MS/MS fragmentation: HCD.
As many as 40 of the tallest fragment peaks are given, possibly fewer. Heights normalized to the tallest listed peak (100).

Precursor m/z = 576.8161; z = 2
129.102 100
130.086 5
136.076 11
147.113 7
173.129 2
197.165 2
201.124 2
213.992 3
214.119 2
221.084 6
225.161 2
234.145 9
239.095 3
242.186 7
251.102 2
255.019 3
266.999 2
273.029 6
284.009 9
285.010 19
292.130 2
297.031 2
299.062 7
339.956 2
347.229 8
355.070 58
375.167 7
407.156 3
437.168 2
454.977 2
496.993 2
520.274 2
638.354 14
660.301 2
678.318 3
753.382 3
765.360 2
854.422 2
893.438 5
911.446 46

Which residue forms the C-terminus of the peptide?
Lysine (K)

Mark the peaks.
{"147.113": "y1", "234.145": "y2", "347.229": "y3", "638.354": "y5", "753.382": "y6", "854.422": "y7", "911.446": "y8", "520.274": "y9++", "242.186": "b2", "129.102": "y1-H2O", "130.086": "y1-NH3", "893.438": "y8-H2O", "225.161": "b2-NH3", "407.156": "internal-DYQ", "437.168": "internal-GTDY", "136.076": "immonium Y"}

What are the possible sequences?
IKGTDYQLSK - very strong, 99%

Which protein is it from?
Tyrosine--tRNA ligase, cytoplasmic (YARS1, P54577), residues 118 to 127.

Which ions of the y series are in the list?
y1, y2, y3, y5, y6, y7, y8 and y9.

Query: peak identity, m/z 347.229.
m/z 347.229 is y3: the last 3 residues (LSK), charge 1+.

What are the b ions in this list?
b2.